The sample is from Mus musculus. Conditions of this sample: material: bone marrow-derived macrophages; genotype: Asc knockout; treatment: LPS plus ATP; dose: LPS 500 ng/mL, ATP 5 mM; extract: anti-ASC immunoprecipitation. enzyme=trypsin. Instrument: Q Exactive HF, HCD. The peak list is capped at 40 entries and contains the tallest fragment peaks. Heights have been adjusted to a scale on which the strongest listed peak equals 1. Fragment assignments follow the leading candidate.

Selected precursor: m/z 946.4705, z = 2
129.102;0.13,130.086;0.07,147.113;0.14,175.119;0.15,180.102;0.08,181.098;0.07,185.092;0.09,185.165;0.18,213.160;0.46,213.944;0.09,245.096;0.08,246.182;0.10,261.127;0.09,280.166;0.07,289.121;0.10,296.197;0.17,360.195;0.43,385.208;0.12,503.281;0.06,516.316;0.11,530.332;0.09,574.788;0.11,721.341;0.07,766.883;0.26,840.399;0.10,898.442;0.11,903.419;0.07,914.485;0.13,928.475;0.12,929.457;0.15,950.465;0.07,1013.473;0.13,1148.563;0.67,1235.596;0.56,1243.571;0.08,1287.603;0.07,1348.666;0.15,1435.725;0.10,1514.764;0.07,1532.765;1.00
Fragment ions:
- 147.11: y_1
- 246.18: y_2
- 530.33: y_5
- 950.47: y_8
- 1148.56: y_10
- 574.79: y_10(2+)
- 1235.60: y_11
- 1348.67: y_12
- 1435.73: y_13
- 1532.77: y_14
- 766.88: y_14(2+)
- 840.40: y_15(2+)
- 213.16: b_2
- 360.20: b_3
- 129.10: y_1-18
- 130.09: y_1-17
- 1514.76: y_14-18
- 296.20: b_3-64
- 185.17: a_2
- 914.49: prec-64(2+)
- 185.09: int PS
- 245.10: int M(ox)P
- 261.13: int LM(ox)
- 385.21: int PSLS
Call: VLM(ox)PSLSPTM(diox)EQGNIVK [fairly high]
Formula: C80H138N20O28S2; Precursor error: -8.8 ppm; Intensity explained: 78%; Protein match: Pyruvate dehydrogenase protein X component, mitochondrial (Pdhx, Q8BKZ9); Protein's organism: Mus musculus; Measured neutral mass: 1890.926 Da